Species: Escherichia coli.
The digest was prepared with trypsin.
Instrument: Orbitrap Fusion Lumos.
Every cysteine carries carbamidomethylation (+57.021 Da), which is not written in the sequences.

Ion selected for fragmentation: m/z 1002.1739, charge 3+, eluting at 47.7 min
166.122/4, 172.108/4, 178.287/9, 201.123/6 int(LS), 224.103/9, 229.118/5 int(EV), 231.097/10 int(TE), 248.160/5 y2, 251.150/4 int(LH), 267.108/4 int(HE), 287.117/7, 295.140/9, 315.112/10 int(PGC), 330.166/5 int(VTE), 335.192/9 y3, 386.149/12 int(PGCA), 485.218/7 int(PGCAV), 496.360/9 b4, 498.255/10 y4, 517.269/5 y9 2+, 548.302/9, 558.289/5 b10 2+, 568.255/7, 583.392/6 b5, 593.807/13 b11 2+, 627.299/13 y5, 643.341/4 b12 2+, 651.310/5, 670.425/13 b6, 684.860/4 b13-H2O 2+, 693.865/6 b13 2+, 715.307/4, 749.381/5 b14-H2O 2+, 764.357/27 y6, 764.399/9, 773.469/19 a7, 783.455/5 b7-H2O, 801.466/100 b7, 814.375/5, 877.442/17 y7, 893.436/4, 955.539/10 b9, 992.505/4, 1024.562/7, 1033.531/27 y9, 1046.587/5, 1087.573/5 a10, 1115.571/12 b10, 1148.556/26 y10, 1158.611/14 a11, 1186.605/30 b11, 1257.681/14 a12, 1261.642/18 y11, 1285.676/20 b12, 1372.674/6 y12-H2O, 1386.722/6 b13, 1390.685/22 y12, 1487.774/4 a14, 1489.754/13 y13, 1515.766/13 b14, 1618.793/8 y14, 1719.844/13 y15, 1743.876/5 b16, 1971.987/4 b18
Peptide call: RILLSSMPGCAVTEVEIDGVLHEYSTK (99%)
Chemical formula: C130H214N34O43S2; Calculated monoisotopic mass: 3003.5045 Da; Precursor mass error: -1.6 ppm; Matched intensity: 86%; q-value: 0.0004; Source protein: DNA-directed RNA polymerase subunit alpha (rpoA, P0A7Z6); Protein's organism: Escherichia coli; Order not shown by the fragments: R1-L4, P8-G9, G19-V20, T26-K27